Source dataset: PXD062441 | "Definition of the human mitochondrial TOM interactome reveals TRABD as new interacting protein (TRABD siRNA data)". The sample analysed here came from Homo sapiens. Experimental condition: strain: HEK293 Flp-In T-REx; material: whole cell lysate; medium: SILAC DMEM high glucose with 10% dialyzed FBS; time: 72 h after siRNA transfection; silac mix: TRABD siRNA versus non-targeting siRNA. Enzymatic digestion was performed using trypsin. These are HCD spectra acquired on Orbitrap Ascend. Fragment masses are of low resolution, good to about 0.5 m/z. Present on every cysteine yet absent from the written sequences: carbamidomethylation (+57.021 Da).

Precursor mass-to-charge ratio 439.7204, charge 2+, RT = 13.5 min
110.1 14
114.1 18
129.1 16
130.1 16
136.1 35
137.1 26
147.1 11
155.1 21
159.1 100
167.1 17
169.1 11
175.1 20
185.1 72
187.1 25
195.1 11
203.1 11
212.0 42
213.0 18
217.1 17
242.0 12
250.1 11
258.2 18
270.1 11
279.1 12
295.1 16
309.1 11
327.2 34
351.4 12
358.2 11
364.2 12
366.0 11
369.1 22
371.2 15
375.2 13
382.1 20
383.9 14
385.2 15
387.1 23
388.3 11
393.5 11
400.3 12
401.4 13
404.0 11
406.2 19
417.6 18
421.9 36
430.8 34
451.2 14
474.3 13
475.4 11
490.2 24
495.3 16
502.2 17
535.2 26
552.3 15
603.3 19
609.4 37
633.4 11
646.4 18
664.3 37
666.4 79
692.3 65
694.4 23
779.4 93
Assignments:
y1 or a2: 185.1
b2-18: 195.1
b3: 270.1
b4-18: 309.1
b4: 327.2
parent-18^2: 430.8
y5: 495.3
y6: 552.3
y7: 609.4
y8: 666.4
b9: 694.4
Assignment: DPGGGGGPVR(+10.01)
How sure: confident
PTMs: a heavy SILAC label on R10; Monoisotopic mass: 877.4281 Da; Backbone bonds with an ion: 5 of 9; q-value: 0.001; From protein: Interferon regulatory factor 2-binding protein 1 (IRF2BP1, Q8IU81); Protein positions: 439-448; Species: Homo sapiens